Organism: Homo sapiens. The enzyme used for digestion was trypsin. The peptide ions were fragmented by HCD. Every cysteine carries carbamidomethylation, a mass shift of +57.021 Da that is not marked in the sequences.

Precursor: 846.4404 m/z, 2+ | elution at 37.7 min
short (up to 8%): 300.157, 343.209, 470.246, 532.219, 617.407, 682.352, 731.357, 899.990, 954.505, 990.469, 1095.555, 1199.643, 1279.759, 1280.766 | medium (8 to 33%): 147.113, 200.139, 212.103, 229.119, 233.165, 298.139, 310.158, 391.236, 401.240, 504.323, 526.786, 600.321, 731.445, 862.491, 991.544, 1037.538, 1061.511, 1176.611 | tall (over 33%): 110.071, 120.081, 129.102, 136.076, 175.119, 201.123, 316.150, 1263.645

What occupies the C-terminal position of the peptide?
Lysine, symbol K.

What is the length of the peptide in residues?
It contains 15 residues.

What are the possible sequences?
LSDISGQEMNLLLMK (prob. 99%)

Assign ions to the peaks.
y1-H2O+	129.102
y1+	147.113
b2+	201.123
b3-H2O+	298.139
b3+	316.150
y3+	391.236
y4+	504.323
y5+	617.407
y6+	731.445
y7+	862.491
y8+	991.544
y10+	1176.611
y11+	1263.645

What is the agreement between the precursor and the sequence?
Theoretical m/z = 846.4390, thus error = +1.7 ppm.

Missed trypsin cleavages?
Zero.

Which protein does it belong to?
Focadhesin (FOCAD, Q5VW36), residues 1105 to 1119.

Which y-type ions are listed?
y1, y3, y4, y5, y6, y7, y8, y10 and y11.